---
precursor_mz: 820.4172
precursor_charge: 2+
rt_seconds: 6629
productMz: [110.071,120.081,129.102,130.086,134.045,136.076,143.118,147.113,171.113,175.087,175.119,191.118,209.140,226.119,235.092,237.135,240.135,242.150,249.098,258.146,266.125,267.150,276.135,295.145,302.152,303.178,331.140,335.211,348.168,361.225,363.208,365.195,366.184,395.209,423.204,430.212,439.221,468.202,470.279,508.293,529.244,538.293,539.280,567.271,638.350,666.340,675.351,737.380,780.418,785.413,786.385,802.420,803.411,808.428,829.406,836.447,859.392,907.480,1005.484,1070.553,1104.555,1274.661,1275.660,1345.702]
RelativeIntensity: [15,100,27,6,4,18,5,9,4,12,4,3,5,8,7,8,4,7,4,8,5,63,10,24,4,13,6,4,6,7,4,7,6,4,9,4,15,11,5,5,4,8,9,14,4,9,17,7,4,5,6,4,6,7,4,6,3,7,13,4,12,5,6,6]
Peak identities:
mz,ion
147.113,y1 +K
439.221,y3 +YE
538.293,y4 +V
675.351,y5 +H
803.411,y6 +Q
1005.484,y7 +W[+15.9949]
1104.555,y8 +V
1274.661,y10 +GI
1345.702,y11 +A
295.145,b2 +FF
366.184,b3 +A
423.204,b4 +G
129.102,y1-H2O
130.086,y1-NH3
258.146,y2-H2O
786.385,y6-NH3
348.168,b3-H2O
267.150,a2
395.209,a4
143.118,internal GI-CO
171.113,internal GI
209.140,internal HV-CO
237.135,internal HV
242.150,internal AGI
266.125,internal QH
276.135,internal FAG
302.152,internal VW[+15.9949]
331.140,internal W[+15.9949]Q
365.195,internal QHV
430.212,internal VW[+15.9949]Q
468.202,internal W[+15.9949]QH
529.244,internal HVYE
567.271,internal VW[+15.9949]QH
110.071,immonium H
120.081,immonium F
136.076,immonium Y
1275.660,y10 iso1
Interpretation: FFAGIVW[+15.9949]QHVYEK (prob. 0.75)
Precursor neutral mass: 1638.820 Da

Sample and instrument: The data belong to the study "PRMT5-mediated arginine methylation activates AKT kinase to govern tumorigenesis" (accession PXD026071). In terms of species, the sample is from Homo sapiens. Experimental condition: strain: HEK293T; material: cells; genotype: HA-AKT1 overexpression; time: 48 h post transfection; extract: HA immunoprecipitation, AKT1 gel band. Peptides were produced with trypsin as the protease. The instrument in this experiment was Orbitrap Fusion Lumos; ions were fragmented by HCD.